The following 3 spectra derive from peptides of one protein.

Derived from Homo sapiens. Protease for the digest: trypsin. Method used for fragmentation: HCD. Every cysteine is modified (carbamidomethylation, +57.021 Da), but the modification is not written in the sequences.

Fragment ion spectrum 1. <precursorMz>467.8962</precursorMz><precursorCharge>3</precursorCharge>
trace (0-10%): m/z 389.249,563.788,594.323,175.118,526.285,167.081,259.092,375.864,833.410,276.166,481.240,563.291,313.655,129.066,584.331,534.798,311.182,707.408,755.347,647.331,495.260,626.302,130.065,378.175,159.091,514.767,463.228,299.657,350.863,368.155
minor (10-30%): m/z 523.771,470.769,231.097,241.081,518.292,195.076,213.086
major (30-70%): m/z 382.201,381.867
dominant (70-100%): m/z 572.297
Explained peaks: y1 +R = 175.118; y2 +T = 276.166; y3 +L = 389.249; y4 +E = 518.292; y5 +E = 647.331; y6 +W = 833.410; y7^2 +R = 495.260; y8^2 +G = 523.771; y9^2 +P = 572.297; y9^3 = 381.867; b2 +EE = 259.092; b6 = 755.347; b6^2 = 378.175; y8-H2O^2 = 514.767; y9-H2O^2 = 563.291; y9-NH3^2 = 563.788; b2-H2O = 241.081; a2 = 231.097; internal PGR = 311.182; internal PGRWE = 626.302; W immonium = 159.091; y9^3 isotope = 382.201
Likeliest peptide: EEPGRWEELTR
Probability correct: 99%

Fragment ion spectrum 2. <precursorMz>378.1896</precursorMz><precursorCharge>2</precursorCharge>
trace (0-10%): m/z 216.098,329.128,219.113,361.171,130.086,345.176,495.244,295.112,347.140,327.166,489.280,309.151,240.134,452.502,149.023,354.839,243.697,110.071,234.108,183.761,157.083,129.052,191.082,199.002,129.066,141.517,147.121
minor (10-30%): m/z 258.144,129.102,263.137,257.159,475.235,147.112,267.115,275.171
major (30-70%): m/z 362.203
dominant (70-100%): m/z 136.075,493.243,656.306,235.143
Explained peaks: y1 +K = 147.112; y2 +Q = 275.171; y3 +S = 362.203; y4 +M = 493.243; y5 +Y = 656.306; b2 +VY = 263.137; y1-H2O = 129.102; y1-NH3 = 130.086; y2-H2O = 257.159; y2-NH3 = 258.144; y3-NH3 = 345.176; y4-H2O = 475.235; a2 = 235.143; internal SQ = 216.098; internal YM-CO = 267.115; internal YM = 295.112; internal MSQ-H2O = 329.128; internal MSQ = 347.140; Y immonium = 136.075
Likeliest peptide: VYMSQK
Probability correct: 99%

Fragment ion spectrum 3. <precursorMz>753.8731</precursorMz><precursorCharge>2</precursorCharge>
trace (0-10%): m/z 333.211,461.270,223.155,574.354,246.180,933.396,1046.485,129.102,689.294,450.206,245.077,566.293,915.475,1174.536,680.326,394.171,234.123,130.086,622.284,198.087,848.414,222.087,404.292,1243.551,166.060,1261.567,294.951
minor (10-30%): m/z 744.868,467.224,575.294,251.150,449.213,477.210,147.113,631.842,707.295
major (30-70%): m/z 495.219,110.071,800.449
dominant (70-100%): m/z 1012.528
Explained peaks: y1 +K = 147.113; y2 +V = 246.180; y3 +S = 333.211; y4 +Q = 461.270; y5 +I = 574.354; y7 +PE = 800.449; y8 +D = 915.475; y9 +P = 1012.528; y10^2 +H = 575.294; y11^2 +L = 631.842; b2 +ED = 245.077; b4 +LH = 495.219; b6 +PD = 707.295; b8 +PE = 933.396; b9 +I = 1046.485; b10 +Q = 1174.536; b11 +S = 1261.567; y1-H2O = 129.102; y1-NH3 = 130.086; y10-H2O^2 = 566.293; b4-H2O = 477.210; b6-H2O = 689.294; b11-H2O = 1243.551; b11-H2O^2 = 622.284; a4 = 467.224; prec-H2O^2 = 744.868; internal LH-CO = 223.155; internal LH = 251.150; internal PDPEIQ = 680.326; H immonium = 110.071
Likeliest peptide: EDLHPDPEIQSVK
Probability correct: 99%

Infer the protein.
Neural cell adhesion molecule L1-like protein (CHL1, O00533).

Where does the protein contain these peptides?
VYMSQK (180-185), EEPGRWEELTR (654-664), EDLHPDPEIQSVK (1117-1129).

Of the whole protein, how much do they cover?
Together they cover 30 out of 1208 residues (2%).